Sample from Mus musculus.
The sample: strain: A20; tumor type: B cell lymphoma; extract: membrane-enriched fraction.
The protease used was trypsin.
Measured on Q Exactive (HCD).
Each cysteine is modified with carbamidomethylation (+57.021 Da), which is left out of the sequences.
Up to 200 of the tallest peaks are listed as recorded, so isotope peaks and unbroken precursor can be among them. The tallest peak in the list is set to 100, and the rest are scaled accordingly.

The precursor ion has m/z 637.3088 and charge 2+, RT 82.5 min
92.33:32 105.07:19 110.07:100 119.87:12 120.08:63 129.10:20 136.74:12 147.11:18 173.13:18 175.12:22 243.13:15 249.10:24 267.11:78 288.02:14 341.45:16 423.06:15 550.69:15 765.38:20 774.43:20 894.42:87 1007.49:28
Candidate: [Acetyl]-SHLESMVLCR
P(correct): 90%
Runners-up: none
Modified residues: acetylation on the N-terminus
Chemical formula: C52H88N16O17S2
Calculated monoisotopic mass: 1272.5955 Da
Intensity explained: 58%
Bond coverage: 4 of 9
Protein: Origin recognition complex subunit 5 (Orc5, Q9WUV0)
Position in protein: 2-11
Species: Mus musculus
Measured neutral mass: 1272.603 Da
Stretches of unproven order: S1-H2, S5-C9
Interpreted peaks: 110.07 Imm-H | 175.12 y1 | 243.13 internal LE | 249.10 b2-H2O | 267.11 b2 | 765.38 y6 | 894.42 y7 | 1007.49 y8